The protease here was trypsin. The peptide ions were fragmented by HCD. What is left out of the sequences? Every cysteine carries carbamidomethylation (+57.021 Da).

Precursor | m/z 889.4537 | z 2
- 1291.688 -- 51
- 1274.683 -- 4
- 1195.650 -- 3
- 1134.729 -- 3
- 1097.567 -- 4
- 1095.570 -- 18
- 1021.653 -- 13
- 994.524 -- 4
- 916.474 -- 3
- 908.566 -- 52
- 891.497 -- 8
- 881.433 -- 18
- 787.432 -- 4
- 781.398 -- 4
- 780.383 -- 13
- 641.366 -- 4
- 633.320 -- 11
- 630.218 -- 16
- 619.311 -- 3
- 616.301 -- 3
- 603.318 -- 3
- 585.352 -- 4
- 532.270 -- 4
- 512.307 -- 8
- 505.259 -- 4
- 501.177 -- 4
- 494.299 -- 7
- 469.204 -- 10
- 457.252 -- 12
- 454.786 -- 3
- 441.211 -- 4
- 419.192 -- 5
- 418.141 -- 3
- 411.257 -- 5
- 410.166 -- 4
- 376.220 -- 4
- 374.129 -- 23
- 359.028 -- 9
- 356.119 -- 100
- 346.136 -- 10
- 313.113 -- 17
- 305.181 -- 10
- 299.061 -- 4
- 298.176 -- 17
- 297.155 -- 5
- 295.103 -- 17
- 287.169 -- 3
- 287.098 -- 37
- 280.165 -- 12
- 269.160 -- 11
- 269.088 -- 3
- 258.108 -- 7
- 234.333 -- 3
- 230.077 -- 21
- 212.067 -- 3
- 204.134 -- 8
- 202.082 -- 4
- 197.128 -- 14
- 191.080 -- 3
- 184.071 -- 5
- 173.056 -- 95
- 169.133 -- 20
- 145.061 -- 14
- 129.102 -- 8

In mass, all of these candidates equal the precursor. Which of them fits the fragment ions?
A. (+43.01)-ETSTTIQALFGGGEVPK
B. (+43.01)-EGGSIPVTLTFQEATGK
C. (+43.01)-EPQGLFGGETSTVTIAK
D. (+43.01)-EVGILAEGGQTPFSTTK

Candidate B. Matched b and y ion counts: 1 for A, 14 for B, 1 for C and 2 for D.

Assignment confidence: 0.99
Peak assignments: 356.12 b(4)-H2O | 173.06 b(1) | 1291.69 y(12) | 287.10 b(3) | 374.13 b(4) | 230.08 b(2) | 169.13 internal-PV-CO | 1095.57 y(10) | 881.43 y(8) | 298.18 internal-SIP | 145.06 a(1) | 197.13 internal-PV | 780.38 y(7) | 280.17 internal-SIP-H2O | 633.32 y(6) | 469.20 b(5)-H2O | 346.14 a(4) | 305.18 y(3) | 512.31 internal-PVTLT | 129.10 y(1)-H2O | 204.13 y(2) | 258.11 internal-QE | 411.26 internal-IPVT | 505.26 y(5) | 376.22 y(4) | 994.52 y(9) | 202.08 a(2) | 212.07 b(2)-H2O | 616.30 y(6)-NH3 | 287.17 y(3)-H2O | 269.09 b(3)-H2O